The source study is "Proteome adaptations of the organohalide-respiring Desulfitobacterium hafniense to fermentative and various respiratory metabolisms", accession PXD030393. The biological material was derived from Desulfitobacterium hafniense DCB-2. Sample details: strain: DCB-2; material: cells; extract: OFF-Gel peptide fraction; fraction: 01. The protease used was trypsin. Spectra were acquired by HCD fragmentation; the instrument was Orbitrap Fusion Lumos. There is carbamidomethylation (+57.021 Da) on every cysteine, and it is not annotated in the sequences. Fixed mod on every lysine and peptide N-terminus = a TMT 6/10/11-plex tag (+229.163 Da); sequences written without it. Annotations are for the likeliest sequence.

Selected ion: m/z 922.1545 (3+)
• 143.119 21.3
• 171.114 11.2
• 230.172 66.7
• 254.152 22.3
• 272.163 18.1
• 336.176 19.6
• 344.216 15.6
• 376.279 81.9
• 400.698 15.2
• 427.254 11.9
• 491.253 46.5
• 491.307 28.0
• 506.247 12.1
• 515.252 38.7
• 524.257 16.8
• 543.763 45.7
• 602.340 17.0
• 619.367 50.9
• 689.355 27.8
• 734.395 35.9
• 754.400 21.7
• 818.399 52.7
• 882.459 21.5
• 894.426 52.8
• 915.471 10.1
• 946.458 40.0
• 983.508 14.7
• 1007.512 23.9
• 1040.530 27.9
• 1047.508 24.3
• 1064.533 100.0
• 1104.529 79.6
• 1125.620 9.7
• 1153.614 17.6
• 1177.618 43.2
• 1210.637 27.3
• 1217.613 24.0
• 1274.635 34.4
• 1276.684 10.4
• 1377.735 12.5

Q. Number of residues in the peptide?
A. It contains 21 residues.

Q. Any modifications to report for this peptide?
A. Yes, oxidation on M2.

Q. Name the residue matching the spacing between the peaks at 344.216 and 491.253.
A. The residue matching the gap of 147.037 is methionine (M) with oxidation, residue mass 147.035.

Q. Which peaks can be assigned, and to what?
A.
376.279: y_1 +K
491.307: y_2 +D
619.367: y_3 +Q
734.395: y_4 +D
894.426: y_5 +C
1007.512: y_6 +L
1064.533: y_7 +G
1177.618: y_8 +I
1276.684: y_9 +V
1377.735: y_10 +T
344.216: b_1 +N
491.253: b_2 +M(+15.99)
689.355: b_4 +PT
818.399: b_5 +E
946.458: b_6 +Q
1047.508: b_7 +T
1104.529: b_8 +G
1217.613: b_9 +L
1274.635: b_10 +G
602.340: y_3-NH3
524.257: y_7-NH3^2+
427.254: b_2-CH4SO
754.400: b_5-CH4SO
882.459: b_6-CH4SO
983.508: b_7-CH4SO
1040.530: b_8-CH4SO
1153.614: b_9-CH4SO
1210.637: b_10-CH4SO
143.119: internal GL-CO
171.114: internal GL
254.152: internal TGL-H2O
272.163: internal TGL
230.172: tag ion

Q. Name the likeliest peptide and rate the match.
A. NM(+15.99)PTEQTGLGITVIGLCDQDK
Confidence: almost certain, 99%

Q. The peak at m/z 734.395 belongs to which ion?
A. What appears at m/z 734.395 is y_4, namely the last 4 residues (DQDK), charge 1+.

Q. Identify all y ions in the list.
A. y1, y2, y3, y4, y5, y6, y7, y8, y9 and y10.

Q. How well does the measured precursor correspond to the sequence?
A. +8.2 ppm, based on a calculated m/z of 922.1469.

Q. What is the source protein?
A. PurM-like N-terminal domain-containing protein (Dhaf_3890, B8FSB8), residues 106 to 126.